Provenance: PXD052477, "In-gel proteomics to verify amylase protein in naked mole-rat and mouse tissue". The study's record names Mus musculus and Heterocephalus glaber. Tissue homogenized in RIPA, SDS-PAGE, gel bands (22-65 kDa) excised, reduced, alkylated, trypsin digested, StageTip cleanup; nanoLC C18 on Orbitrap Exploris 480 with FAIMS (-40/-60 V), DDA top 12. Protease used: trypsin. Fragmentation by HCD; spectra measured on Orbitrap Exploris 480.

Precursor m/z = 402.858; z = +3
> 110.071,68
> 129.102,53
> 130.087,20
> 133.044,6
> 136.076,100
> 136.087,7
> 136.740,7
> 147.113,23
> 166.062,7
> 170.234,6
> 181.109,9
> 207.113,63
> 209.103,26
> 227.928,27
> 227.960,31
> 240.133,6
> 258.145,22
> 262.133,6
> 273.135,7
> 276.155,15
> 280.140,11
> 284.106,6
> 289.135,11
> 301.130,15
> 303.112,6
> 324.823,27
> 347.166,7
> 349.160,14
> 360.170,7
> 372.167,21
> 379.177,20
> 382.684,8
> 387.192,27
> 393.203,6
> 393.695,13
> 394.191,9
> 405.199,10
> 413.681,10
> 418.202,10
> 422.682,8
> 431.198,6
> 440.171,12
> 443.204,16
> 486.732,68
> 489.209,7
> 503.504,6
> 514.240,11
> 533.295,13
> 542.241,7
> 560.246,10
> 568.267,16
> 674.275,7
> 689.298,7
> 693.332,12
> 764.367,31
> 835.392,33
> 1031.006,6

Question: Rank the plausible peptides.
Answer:
* AYHAAC(+57.02)KEEK	near certain

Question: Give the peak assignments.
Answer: imm. H (110.071), y1-H2O (129.102), y1-NH3 (130.087), imm. C(cam) (133.044), imm. Y (136.076), y1 (147.113), int(HA-CO) (181.109), a2 (207.113), int(HA) (209.103), y2-H2O (258.145), int(YH-CO) (273.135), y2 (276.155), int(HAA) (280.140), int(C(+57.02)K) (289.135), int(YH) (301.130), int(AAC(+57.02)) (303.112), y8+++ (324.823), y5++ (347.166), int(AC(+57.02)K) (360.170), b3 (372.167), y9+++ (379.177), y6++ (382.684), y3-H2O (387.192), y3 (405.199), y7++ (418.202), int(HAAC(+57.02)) (440.171), b4 (443.204), y8++ (486.732), int(AC(+57.02)KE) (489.209), b5 (514.240), y4 (533.295), y9++ (568.267), b6 (674.275), y5 (693.332), y6 (764.367), y7 (835.392)